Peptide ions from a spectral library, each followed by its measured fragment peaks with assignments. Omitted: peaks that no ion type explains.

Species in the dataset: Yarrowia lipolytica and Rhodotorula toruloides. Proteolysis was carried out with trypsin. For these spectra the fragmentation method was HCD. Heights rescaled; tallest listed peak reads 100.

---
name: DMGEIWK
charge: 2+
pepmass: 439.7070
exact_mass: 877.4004
mass_to_charge: [129.101, 130.085, 147.112, 159.091, 187.070, 219.079, 247.074, 316.165, 333.191, 446.275, 486.236, 575.317, 632.340, 763.383]
height: [5, 5, 11, 16, 3, 70, 7, 4, 27, 11, 5, 5, 100, 3]
ann: ["y1-H2O", "y1-NH3", "y1", "W immonium", "internal GE", "a2", "b2", "y2-NH3", "y2", "y3", "internal GEIW", "y4", "y5", "y6"]
Match confidence: firm, 99%

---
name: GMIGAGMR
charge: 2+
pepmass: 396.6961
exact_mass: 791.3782
mass_to_charge: [143.118, 158.092, 161.074, 171.112, 175.118, 186.086, 189.069, 289.132, 302.665, 346.154, 363.181, 417.190, 434.218, 474.213, 491.239, 604.323]
height: [2, 3, 23, 3, 8, 1, 12, 2, 4, 3, 8, 1, 12, 3, 100, 46]
ann: ["internal IG-CO", "y1-NH3", "a2", "internal IG", "y1", "internal GAG", "b2", "y2-NH3", "y6^2", "y3-NH3", "y3", "y4-NH3", "y4", "y5-NH3", "y5", "y6"]
Match confidence: firm, 99%